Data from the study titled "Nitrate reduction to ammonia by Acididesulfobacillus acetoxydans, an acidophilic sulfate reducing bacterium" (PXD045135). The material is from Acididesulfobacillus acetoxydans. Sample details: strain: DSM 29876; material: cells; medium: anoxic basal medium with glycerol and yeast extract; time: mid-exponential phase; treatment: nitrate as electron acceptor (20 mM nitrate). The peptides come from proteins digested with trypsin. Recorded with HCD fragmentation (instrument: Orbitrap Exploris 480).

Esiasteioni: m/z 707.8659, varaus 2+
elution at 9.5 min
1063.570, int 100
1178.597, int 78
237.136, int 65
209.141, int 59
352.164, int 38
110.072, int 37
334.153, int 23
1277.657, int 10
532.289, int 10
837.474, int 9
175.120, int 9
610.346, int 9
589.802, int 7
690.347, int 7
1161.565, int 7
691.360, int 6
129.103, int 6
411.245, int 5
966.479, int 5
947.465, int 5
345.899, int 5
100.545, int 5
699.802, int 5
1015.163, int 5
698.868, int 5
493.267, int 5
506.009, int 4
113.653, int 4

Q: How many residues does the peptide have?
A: A total of 12 residues.

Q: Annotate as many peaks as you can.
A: 110.072 -> imm H, 175.120 -> y1, 209.141 -> a2, 237.136 -> b2, 334.153 -> b3-H2O, 352.164 -> b3, 411.245 -> y3, 532.289 -> y9++, 589.802 -> y10++, 610.346 -> y5, 698.868 -> precursor-H2O++, 837.474 -> y7, 1063.570 -> y9, 1161.565 -> y10-NH3, 1178.597 -> y10, 1277.657 -> y11

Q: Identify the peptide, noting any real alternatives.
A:
#1 HVDPEQVAQHVR [very high, 99%]

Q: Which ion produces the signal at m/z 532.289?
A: The annotation at m/z 532.289 is y9++, which stands for the last 9 residues (PEQVAQHVR), charge 2+.

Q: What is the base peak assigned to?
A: The peak at m/z 1063.570 is the ion y9, which here means the last 9 residues (PEQVAQHVR), charge 1+.